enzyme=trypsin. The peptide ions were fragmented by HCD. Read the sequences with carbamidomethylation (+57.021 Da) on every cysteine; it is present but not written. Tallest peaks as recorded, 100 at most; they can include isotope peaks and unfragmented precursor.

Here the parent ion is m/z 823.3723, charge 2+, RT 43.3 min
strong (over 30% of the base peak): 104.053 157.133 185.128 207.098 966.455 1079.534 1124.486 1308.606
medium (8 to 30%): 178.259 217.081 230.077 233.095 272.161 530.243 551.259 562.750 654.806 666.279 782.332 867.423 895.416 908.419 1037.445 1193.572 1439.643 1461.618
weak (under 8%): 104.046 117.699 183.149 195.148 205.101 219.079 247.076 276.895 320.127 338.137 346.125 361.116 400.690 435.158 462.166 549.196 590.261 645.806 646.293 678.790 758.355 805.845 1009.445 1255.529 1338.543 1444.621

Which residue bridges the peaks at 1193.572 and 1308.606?
gap=115.034; residue=aspartate (D); residue mass=115.027

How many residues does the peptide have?
Number of residues: 15.

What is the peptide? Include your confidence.
#1 AISEELDHALNDMTS	0.99

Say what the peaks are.
104.053 → immonium M
157.133 → a2
185.128 → b2
205.101 → int MT-CO
207.098 → y2
217.081 → int SE
219.079 → int DM-CO
230.077 → int ND
233.095 → int MT
247.076 → int DM
272.161 → b3
320.127 → y3-H2O
338.137 → y3
346.125 → int SEE
361.116 → int NDM
435.158 → y4-H2O
462.166 → int NDMT
530.243 → b5
549.196 → y5-H2O
645.806 → b12-H2O++
646.293 → b12-NH3++
654.806 → b12++
678.790 → y12-H2O++
758.355 → b7
867.423 → a8
895.416 → b8
966.455 → b9
1079.534 → b10
1193.572 → b11
1308.606 → b12
1439.643 → b13
1461.618 → y13

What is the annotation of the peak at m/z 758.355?
It is b7 at m/z 758.355: the first 7 residues (AISEELD), charge 1+.

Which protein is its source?
Tropomyosin alpha-3 chain (TPM3, Q5KR47, Bos taurus), residues 269 to 283; number of other genes with the same peptide: 3.

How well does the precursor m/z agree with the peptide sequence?
The theoretical value, m/z 823.3723, yields a relative error of 0.0 ppm.